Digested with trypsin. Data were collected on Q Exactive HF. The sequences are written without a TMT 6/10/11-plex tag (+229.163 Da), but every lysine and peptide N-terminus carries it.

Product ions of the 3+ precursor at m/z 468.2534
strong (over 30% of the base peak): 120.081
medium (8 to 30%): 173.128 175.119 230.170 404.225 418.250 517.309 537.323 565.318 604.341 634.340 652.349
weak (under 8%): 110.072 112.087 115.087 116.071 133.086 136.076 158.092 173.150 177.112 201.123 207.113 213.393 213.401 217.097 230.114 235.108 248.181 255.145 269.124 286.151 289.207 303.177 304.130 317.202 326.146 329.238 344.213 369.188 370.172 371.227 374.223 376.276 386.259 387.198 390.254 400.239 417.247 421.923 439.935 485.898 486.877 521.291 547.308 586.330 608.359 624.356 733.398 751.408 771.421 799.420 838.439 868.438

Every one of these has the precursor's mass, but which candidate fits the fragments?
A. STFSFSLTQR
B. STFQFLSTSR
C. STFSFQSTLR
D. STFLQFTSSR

Option A. Matched b and y ions: 12 for A, 5 for B, 9 for C and 5 for D.

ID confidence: high
Explained peaks: immonium R-NH3 at 112.087, immonium F at 120.081, y1-NH3 at 158.092, SL-CO internal at 173.128, y1 at 175.119, SL internal at 201.123, FS-CO internal at 207.113, FS-H2O internal at 217.097, TQ internal at 230.114, whole tag at 230.170, FS internal at 235.108, y2-NH3 at 286.151, a1 at 289.207, y2 at 303.177, b1 at 317.202, y3-NH3 at 387.198, a2 at 390.254, b2-H2O at 400.239, y3 at 404.225, b2 at 418.250, y4 at 517.309, a3 at 537.323, b3-H2O at 547.308, b3 at 565.318, y5-H2O at 586.330, y5 at 604.341, a4 at 624.356, b4-H2O at 634.340, b4 at 652.349, y6-H2O at 733.398, y6 at 751.408, a5 at 771.421, b5 at 799.420, y7 at 838.439, b6-H2O at 868.438